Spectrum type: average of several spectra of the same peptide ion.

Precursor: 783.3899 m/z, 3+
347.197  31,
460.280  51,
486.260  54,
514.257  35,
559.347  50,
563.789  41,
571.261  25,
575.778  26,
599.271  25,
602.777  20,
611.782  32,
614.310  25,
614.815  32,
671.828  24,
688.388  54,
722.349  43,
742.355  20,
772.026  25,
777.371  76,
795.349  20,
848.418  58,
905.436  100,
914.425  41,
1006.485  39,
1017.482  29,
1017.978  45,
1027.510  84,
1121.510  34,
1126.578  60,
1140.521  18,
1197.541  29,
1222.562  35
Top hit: SAQFEHTLLVTDTGC(cam)EVLTAR 99%
Mods: carbamidomethylation on C15
Calculated monoisotopic mass: 2347.1478 Da
Share of listed intensity explained: 77%
Cleavages seen: 11 of 20
Stretches of unproven order: S1-L8, T19-R21
Peaks accounted for:
347.197  31 <y(3)>,
460.280  51 <y(4)>,
486.260  54 <none>,
514.257  35 <b(9)^2+>,
559.347  50 <y(5)>,
563.789  41 <b(10)^2+>,
571.261  25 <none>,
575.778  26 <none>,
599.271  25 <none>,
602.777  20 <y(11)-H2O^2+>,
611.782  32 <y(11)^2+>,
614.310  25 <b(11)^2+>,
614.815  32 <b(11)^2+ isotope>,
671.828  24 <b(12)^2+>,
688.388  54 <y(6)>,
722.349  43 <b(13)^2+>,
742.355  20 <b(14)-NH3^2+>,
772.026  25 <none>,
777.371  76 <parent-H2O^3+>,
795.349  20 <none>,
848.418  58 <y(7)>,
905.436  100 <y(8)>,
914.425  41 <b(8)>,
1006.485  39 <y(9)>,
1017.482  29 <none>,
1017.978  45 <none>,
1027.510  84 <b(9)>,
1121.510  34 <y(10)>,
1126.578  60 <b(10)>,
1140.521  18 <none>,
1197.541  29 <none>,
1222.562  35 <y(11)>

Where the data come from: Sample species: Zea mays. Note that fragmentation was by CID.